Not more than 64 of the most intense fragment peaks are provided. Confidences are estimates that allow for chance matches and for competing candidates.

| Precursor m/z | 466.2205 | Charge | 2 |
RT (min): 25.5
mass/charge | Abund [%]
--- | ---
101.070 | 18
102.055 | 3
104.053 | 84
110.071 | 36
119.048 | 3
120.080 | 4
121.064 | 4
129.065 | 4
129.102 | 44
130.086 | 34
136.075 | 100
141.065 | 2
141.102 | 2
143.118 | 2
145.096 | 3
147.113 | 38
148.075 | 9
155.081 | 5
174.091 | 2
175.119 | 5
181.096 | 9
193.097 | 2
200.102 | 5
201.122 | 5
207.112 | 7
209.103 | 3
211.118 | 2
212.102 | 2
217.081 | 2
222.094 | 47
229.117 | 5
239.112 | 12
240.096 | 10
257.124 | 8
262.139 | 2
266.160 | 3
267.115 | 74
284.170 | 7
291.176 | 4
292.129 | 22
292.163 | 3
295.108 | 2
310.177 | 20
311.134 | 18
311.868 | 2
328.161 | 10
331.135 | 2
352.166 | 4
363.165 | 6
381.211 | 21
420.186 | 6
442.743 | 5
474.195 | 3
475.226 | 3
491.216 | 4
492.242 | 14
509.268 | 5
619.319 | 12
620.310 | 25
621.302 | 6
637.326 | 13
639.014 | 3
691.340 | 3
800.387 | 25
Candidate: MYQQAYK
Reliability: high
Chemical formula: C42H62N10O12S
Calculated monoisotopic mass: 930.4269 Da
Bond coverage: 6 of 6
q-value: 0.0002
Source protein: Uridylate kinase (HMPREF9195_01489, A0AA87NPX6)
Location: 53-59
Neutral mass: 930.426 Da
Residues whose order the peaks leave open: none
Assigned peaks:
136.075: imm(Y)
104.053: imm(M)
267.115: a2
129.102: y1-H2O
147.113: y1
130.086: y1-NH3
800.387: y6
292.129: int(YQ)
381.211: y3
310.177: y2
101.070: imm(Q)
492.242: y4-NH3
637.326: y5
328.161: int(QQA)
257.124: int(QQ)
420.186: int(YQQ)
363.165: int(QAY)
509.268: y4
200.102: int(QA)
292.163: y2-H2O
295.108: b2

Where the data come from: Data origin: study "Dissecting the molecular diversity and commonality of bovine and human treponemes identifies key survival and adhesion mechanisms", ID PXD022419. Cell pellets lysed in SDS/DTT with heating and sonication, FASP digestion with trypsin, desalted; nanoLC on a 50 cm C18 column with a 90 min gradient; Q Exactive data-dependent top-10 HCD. Conditions of this sample: material: cell pellet. Proteolysis: trypsin. Data were collected on Q Exactive.